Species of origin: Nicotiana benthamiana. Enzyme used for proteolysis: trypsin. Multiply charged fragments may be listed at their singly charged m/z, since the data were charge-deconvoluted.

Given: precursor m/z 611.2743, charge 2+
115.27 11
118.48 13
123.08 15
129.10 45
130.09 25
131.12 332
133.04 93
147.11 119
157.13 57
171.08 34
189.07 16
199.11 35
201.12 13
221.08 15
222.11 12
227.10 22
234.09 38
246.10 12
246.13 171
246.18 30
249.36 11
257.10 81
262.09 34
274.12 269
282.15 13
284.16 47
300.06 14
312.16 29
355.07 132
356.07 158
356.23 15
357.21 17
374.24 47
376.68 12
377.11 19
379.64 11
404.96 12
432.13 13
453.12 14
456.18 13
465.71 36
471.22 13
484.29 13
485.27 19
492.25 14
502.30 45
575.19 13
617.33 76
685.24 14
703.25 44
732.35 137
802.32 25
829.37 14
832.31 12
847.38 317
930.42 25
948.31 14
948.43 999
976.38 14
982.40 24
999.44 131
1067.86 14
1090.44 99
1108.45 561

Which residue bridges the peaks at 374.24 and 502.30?
The step is 128.06; glutamine (Q) has residue mass 128.06 and matches it.

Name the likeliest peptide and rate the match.
IC[Carbamidomethyl]TDDDQQVK [99%]

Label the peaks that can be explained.
147.11,y1+
246.18,y2+
374.24,y3+
502.30,y4+
617.33,y5+
732.35,y6+
847.38,y7+
948.43,y8+
1108.45,y9+
274.12,b2+
129.10,y1-H2O+
130.09,y1-NH3+
356.23,y3-H2O+
357.21,y3-NH3+
484.29,y4-H2O+
485.27,y4-NH3+
829.37,y7-H2O+
930.42,y8-H2O+
465.71,y8-H2O++
1090.44,y9-H2O+
246.13,a2+
234.09,int(C[Carbamidomethyl]T-CO)
262.09,int(C[Carbamidomethyl]T)
377.11,int(C[Carbamidomethyl]TD)
471.22,int(DQQV)
133.04,immonium C(cam)

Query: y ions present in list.
y1, y2, y3, y4, y5, y6, y7, y8 and y9.

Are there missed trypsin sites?
None present.

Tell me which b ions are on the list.
b2.

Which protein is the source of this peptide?
Nuclear cap-binding protein subunit 1 (LOC104220669, A0A1U7VU43, Nicotiana sylvestris), residues 567 to 576 (shared; other genes: 1).